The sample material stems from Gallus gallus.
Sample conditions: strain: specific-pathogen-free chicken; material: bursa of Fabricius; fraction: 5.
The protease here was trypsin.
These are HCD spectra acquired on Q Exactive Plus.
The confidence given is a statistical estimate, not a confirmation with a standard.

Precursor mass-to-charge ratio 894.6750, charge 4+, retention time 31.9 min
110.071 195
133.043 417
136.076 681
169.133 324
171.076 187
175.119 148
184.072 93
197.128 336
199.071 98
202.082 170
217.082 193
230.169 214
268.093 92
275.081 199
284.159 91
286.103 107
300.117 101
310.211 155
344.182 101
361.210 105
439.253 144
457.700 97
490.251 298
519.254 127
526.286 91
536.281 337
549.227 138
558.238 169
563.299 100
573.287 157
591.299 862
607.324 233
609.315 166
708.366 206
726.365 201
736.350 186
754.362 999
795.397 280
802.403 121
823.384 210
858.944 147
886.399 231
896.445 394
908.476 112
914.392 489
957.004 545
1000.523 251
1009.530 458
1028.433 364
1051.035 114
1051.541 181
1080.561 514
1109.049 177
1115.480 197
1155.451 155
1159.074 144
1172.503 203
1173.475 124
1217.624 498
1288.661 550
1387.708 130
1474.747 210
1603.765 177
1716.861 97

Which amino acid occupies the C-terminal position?
The residue is arginine (R).

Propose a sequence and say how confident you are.
(tmt)-METYC(cam)NSGSTDTSPVIESVAHALTSTAPYTR
Est. probability: 99%

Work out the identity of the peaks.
[(754.36, "b4"), (591.30, "b3"), (136.08, "imm Y"), (1288.66, "y12"), (957.00, "y18++"), (1080.56, "y10"), (1217.62, "y11"), (914.39, "b5"), (1009.53, "y9"), (133.04, "imm C(cam)"), (896.45, "y8"), (1028.43, "b6"), (536.28, "y4"), (197.13, "internal PV"), (169.13, "internal PV-CO"), (490.25, "b2"), (795.40, "y7"), (1000.52, "y19++"), (607.32, "y5"), (886.40, "a5"), (230.17, "tag ion"), (1474.75, "y14"), (708.37, "y6"), (726.37, "a4"), (275.08, "internal C(cam)N"), (110.07, "imm H"), (217.08, "internal TD"), (736.35, "b4-H2O"), (202.08, "internal NS"), (609.32, "y11++"), (573.29, "b3-H2O"), (1155.45, "b8-NH3"), (310.21, "internal PVI"), (175.12, "y1"), (858.94, "y16++"), (1159.07, "y22++"), (439.25, "internal PVIE"), (519.25, "y4-NH3"), (802.40, "y15++"), (908.48, "y17++"), (361.21, "b1"), (563.30, "a3"), (199.07, "internal TD-H2O"), (184.07, "internal NS-H2O"), (284.16, "internal SPV"), (526.29, "internal PVIES")]

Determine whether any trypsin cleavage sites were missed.
Missed cleavages: none.

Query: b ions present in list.
b1, b2, b3, b4, b5 and b6.

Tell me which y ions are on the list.
y1, y4, y5, y6, y7, y8, y9, y10, y11, y12, y14, y15, y16, y17, y18, y19 and y22.